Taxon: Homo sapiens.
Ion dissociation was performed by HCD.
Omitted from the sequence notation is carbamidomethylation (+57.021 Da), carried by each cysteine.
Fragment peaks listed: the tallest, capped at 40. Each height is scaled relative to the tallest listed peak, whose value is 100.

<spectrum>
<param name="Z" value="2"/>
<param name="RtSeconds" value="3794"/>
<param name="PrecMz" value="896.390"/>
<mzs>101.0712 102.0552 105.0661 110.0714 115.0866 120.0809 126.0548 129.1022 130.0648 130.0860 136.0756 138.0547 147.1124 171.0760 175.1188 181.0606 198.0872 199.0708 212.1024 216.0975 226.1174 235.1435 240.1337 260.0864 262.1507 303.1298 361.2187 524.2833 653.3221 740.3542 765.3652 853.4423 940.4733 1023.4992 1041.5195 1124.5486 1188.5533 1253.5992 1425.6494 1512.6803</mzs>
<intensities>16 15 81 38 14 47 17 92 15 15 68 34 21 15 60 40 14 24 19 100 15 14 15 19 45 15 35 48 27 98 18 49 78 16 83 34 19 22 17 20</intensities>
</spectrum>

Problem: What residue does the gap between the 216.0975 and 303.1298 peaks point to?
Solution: The separation is 87.0323, consistent with serine (S) at residue mass 87.0320.

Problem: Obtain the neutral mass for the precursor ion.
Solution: 1790.765 Da, the result of (m/z minus 1.00728) times 2.

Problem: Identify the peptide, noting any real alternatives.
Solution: SQSGDEM[+15.9949]TSLSEYVSR (firm, 99%)

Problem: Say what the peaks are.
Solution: immonium Q (101.0712) | immonium E (102.0552) | immonium Y (136.0756) | y1 (175.1188) | b2-H2O (198.0872) | b2-NH3 (199.0708) | b2 (216.0975) | internal-SGD (260.0864) | y2 (262.1507) | b3 (303.1298) | y3 (361.2187) | y4 (524.2833) | y5 (653.3221) | y6 (740.3542) | y7 (853.4423) | y8 (940.4733) | y9 (1041.5195) | y10 (1188.5533) | y11-CH4SO (1253.5992) | y13-CH4SO (1425.6494) | y14-CH4SO (1512.6803)

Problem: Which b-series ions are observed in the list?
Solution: b2 and b3.

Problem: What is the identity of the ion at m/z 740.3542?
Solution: m/z 740.3542, ion y6, the last 6 residues (SEYVSR), charge 1+.

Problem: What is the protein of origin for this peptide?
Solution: Heat shock protein HSP 90-beta (HSP90AB1, P08238), residues 460 to 475.